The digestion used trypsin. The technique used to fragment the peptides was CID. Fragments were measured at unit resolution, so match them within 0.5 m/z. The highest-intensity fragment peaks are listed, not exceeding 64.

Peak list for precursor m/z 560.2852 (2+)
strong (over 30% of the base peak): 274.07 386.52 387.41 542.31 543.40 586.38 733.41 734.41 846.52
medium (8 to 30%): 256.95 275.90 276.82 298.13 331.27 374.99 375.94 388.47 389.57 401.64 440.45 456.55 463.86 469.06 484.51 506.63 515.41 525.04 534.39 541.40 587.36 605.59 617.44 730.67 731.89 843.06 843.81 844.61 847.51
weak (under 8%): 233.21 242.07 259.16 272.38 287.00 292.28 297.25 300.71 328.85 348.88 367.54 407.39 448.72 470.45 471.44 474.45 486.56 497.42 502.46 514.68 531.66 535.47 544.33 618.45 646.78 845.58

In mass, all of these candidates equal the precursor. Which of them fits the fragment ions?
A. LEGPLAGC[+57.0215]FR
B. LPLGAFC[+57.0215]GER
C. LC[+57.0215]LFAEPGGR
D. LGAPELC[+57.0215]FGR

Answer: C, LC[+57.0215]LFAEPGGR.

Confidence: 0.99
Identified fragments:
m/z 846.52: y8+
m/z 386.52: y4+
m/z 733.41: y7+
m/z 586.38: y6+
m/z 274.07: b2+
m/z 847.51: y8+ isotope
m/z 515.41: y5+
m/z 605.59: b5+
m/z 534.39: b4+
m/z 535.47: b4+ isotope
m/z 497.42: y5-H2O+
m/z 272.38: y3-NH3+